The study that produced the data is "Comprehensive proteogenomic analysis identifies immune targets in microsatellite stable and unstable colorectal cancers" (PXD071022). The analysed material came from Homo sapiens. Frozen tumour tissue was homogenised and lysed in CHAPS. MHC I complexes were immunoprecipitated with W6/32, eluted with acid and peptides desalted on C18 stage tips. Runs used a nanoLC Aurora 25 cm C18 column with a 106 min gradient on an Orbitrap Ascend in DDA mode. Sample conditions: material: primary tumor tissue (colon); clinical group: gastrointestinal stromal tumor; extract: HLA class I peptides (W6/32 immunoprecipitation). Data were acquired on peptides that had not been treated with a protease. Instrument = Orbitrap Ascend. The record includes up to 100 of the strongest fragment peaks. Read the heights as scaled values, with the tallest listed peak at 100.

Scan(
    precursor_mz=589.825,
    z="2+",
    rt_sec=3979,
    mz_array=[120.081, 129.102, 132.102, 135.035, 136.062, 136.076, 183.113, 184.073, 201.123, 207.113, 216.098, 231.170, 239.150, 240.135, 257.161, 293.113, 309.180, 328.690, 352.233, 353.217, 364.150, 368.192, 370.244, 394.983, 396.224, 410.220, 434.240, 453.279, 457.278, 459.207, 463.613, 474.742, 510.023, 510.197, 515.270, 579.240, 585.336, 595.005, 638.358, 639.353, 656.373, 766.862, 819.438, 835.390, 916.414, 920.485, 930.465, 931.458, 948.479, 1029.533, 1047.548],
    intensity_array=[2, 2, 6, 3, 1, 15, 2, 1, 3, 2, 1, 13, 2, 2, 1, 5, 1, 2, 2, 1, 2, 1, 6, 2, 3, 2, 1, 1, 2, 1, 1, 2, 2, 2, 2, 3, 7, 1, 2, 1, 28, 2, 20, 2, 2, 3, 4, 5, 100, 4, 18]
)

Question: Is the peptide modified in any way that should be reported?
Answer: No modification to report.

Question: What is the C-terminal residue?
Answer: L/I = leucine or isoleucine.

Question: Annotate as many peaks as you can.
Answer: 132.102 is y1 +L, 231.170 is y2 +V, 257.161 is b2 +KQ, 370.244 is b3 +I, 457.278 is b4 +S, 585.336 is b5 +Q, 656.373 is b6 +A, 328.690 is b6++, 819.438 is b7 +Y, 410.220 is b7++, 948.479 is b8 +E, 474.742 is b8++, 1047.548 is b9 +V, 239.150 is b2-H2O, 240.135 is b2-NH3, 352.233 is b3-H2O, 353.217 is b3-NH3, 638.358 is b6-H2O, 639.353 is b6-NH3, 930.465 is b8-H2O, 931.458 is b8-NH3, 1029.533 is b9-H2O, 515.270 is b9-H2O++, 920.485 is a8, 183.113 is internal-IS-H2O, 201.123 is internal-IS, 216.098 is internal-SQ, 293.113 is internal-YE, 364.150 is internal-AYE, 136.076 is imm. Y

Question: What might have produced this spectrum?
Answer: KQISQAYEVL
How sure: high, 99%

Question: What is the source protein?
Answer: DnaJ homolog subfamily A member 1 (DNAJA1, P31689), residues 46 to 55.

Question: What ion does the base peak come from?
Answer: The ion b8 gives the peak at m/z 948.479; it corresponds to the first 8 residues (KQISQAYE), charge 1+.

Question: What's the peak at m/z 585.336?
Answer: Peak at m/z 585.336, assigned b5: the first 5 residues (KQISQ), charge 1+.